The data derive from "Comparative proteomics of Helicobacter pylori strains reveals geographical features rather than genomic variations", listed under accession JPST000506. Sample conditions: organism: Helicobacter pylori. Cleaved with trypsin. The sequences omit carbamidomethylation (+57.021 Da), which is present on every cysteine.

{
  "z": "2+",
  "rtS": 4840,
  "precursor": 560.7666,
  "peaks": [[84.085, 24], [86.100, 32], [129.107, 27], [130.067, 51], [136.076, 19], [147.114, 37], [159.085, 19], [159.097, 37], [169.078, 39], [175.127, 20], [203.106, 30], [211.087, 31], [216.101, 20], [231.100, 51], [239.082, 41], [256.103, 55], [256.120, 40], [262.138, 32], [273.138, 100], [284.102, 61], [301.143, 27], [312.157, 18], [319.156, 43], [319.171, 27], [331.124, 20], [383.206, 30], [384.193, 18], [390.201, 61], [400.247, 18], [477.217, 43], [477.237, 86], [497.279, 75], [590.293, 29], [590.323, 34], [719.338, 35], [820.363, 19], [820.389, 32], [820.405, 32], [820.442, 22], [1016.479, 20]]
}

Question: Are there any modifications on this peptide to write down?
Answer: Negative.

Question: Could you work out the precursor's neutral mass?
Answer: M = (m/z − 1.00728) × 2 = 1119.519 Da.

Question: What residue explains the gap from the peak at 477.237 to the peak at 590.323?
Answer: The gap comes to 113.086. The residue that fits is leucine or isoleucine (L/I), residue mass 113.084.

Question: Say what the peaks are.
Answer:
y1 147.114
y2 262.138
y3 319.156
y4 390.201
y5 477.237
y6 590.323
y8 820.405
b2-NH3 284.102
a2 273.138
internal-SAG 216.101

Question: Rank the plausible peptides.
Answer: NWTEISAGDK (99%)

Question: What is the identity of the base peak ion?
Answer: Assignment for m/z 273.138: a2, i.e. the first 2 residues (NW), charge 1+, minus CO.

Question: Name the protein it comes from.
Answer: Chemotaxis protein CheV2 (cheV2, O25337, Helicobacter pylori), residues 128 to 137.

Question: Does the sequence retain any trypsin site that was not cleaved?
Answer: The peptide contains none.